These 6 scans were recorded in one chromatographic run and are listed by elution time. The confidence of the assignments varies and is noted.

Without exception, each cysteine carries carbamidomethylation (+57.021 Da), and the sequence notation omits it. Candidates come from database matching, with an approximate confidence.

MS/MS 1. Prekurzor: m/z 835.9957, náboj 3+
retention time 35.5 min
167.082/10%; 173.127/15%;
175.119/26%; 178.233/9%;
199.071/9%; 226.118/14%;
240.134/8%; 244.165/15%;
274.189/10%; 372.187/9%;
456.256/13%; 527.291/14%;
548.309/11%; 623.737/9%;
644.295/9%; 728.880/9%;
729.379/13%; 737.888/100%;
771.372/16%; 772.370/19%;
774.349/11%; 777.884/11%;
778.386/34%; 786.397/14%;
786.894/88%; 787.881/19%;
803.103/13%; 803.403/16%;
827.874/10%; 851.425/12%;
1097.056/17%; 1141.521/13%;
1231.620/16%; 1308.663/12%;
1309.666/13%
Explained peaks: -
Potential peptides: unidentified
Precursor neutral mass: 2504.965 Da

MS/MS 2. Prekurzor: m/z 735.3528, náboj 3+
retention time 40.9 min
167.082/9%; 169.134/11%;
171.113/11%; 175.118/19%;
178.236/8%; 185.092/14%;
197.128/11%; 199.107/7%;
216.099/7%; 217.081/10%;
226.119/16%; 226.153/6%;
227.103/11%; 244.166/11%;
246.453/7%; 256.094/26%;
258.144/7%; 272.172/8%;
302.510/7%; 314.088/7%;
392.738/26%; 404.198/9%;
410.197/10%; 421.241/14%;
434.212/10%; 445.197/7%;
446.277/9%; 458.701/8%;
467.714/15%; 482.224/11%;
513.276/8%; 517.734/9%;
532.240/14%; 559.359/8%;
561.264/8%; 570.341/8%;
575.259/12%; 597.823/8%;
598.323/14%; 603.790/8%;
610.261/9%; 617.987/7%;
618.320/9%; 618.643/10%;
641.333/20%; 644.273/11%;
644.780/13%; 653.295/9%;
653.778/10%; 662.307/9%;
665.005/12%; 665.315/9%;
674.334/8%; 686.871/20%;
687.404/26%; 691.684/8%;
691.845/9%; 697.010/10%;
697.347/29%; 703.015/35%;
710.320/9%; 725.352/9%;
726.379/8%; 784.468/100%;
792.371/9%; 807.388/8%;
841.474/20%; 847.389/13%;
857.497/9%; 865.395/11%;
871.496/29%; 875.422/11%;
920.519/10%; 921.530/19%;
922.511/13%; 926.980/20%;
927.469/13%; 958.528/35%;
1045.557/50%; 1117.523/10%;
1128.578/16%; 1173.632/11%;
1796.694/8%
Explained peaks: -
Potential peptides: no peptide assigned
Precursor neutral mass: 2203.037 Da

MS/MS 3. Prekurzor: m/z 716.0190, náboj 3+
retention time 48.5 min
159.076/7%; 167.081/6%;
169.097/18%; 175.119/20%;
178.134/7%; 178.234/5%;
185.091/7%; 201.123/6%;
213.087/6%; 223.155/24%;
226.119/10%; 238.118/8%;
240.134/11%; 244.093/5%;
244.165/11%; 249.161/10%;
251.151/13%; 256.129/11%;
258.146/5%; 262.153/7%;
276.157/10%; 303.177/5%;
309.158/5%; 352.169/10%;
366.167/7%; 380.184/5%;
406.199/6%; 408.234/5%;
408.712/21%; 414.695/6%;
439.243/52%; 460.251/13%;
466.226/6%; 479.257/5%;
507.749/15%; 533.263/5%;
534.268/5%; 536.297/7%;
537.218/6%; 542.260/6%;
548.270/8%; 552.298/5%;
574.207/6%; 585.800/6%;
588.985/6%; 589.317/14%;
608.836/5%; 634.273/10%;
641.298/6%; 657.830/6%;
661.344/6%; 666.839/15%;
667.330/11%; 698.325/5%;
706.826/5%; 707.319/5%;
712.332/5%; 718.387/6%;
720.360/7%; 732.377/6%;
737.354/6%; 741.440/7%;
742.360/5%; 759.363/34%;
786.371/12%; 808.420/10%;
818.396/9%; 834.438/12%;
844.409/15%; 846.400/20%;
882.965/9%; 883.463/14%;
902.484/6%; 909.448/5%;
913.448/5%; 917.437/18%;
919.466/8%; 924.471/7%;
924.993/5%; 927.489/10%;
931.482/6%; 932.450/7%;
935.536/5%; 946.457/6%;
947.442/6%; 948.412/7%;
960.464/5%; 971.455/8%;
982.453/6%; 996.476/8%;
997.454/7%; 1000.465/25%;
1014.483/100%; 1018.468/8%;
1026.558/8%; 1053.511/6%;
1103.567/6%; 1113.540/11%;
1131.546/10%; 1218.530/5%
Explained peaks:
y1 +R 175.119
y2 +S 262.153
y7 818.396
y13++ 657.830
y20++ 932.450
y22++ +AG 996.476
b3 +GPA 226.119
b7 534.268
b13 960.464
b19++ 786.371
y9-H2O 1000.465
y18-H2O++ 846.400
Potential peptides:
- GPAGPGPGPGSGAAPEARSESPSR, 70%
Precursor neutral mass: 2145.035 Da

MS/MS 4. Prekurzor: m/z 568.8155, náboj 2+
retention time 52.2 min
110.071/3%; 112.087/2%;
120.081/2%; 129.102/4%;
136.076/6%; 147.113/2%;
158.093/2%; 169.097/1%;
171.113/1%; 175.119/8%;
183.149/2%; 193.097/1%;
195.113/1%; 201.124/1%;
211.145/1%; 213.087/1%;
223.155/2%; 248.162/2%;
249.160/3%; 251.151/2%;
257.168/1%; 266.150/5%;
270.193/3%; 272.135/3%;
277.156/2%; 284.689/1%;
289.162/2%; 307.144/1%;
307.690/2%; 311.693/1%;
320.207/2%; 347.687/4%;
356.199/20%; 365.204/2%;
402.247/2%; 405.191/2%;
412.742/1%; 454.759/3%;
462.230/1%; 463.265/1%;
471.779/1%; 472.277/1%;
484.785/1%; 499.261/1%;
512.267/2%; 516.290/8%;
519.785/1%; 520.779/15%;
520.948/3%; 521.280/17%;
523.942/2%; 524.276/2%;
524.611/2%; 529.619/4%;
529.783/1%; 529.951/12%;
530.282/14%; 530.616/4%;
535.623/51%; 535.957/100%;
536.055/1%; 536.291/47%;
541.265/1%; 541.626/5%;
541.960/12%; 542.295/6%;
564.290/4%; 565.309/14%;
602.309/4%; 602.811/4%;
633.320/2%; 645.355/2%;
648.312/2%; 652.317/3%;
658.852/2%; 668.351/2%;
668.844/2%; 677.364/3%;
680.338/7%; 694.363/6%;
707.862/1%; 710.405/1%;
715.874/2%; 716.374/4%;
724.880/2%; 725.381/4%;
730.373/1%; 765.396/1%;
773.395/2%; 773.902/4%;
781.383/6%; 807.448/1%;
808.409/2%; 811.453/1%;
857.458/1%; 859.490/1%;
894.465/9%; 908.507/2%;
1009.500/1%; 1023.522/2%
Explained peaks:
y1 +K 147.113
y6 710.405
y7 +T 811.453
y8 +P 908.507
y8++ 454.759
y9 +D 1023.522
y9++ 512.267
b7 730.373
y1-H2O 129.102
a2 201.124
F immonium 120.081
Potential peptides:
- LDPTTTTFLK, 65%
Precursor neutral mass: 1135.616 Da

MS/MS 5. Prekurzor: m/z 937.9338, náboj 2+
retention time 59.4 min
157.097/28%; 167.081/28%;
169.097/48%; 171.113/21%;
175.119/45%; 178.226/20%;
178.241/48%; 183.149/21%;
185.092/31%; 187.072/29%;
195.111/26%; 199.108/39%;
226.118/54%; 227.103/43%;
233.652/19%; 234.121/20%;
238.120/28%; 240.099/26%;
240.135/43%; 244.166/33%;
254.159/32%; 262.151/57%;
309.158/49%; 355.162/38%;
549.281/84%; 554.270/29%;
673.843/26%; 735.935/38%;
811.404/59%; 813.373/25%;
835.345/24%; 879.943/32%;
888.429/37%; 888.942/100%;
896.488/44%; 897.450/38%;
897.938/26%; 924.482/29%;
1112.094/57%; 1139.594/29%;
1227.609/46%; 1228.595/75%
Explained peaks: -
Potential peptides: no confident match
Precursor neutral mass: 1873.853 Da

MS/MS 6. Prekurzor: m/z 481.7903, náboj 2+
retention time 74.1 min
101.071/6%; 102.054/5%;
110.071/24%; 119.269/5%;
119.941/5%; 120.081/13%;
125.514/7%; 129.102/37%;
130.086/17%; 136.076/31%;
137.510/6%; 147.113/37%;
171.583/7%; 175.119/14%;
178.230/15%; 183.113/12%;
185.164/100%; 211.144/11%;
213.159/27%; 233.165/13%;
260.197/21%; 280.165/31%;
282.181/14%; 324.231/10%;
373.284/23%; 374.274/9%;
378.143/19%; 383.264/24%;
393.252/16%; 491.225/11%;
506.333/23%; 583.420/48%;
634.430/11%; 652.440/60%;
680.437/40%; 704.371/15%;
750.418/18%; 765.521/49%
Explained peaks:
y1 +K 147.113
y2 +I 260.197
y3 +I 373.284
y5 +PL 583.420
y6 +S[Phospho] 750.418
b2 +VL 213.159
y1-H2O 129.102
y1-NH3 130.086
y6-H3PO4 652.440
y7-H3PO4 765.521
y7-H3PO4++ 383.264
b3-H3PO4 282.181
a2 185.164
int. PL 211.144
int. PLI 324.231
int. LS[Phospho]P 378.143
int. LS[Phospho]PL 491.225
Potential peptides:
- VLS[Phospho]PLIIK, 95%
Elemental formula: C43H80N9O13P
Precursor neutral mass: 961.566 Da
Residues the ladder does not order: V1-L2, P4-L5

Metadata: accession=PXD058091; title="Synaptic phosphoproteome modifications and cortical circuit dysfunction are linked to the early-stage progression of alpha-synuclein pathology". Sample organism: Mus musculus. Experimental condition: strain: C57; material: sensorimotor cortex homogenate; treatment: monomeric alpha-synuclein (control); time: 3 months post-injection; extract: phosphopeptide enrichment (PolyMAC). Enzyme: trypsin. Instrument: Orbitrap Fusion Lumos (fragmentation by HCD).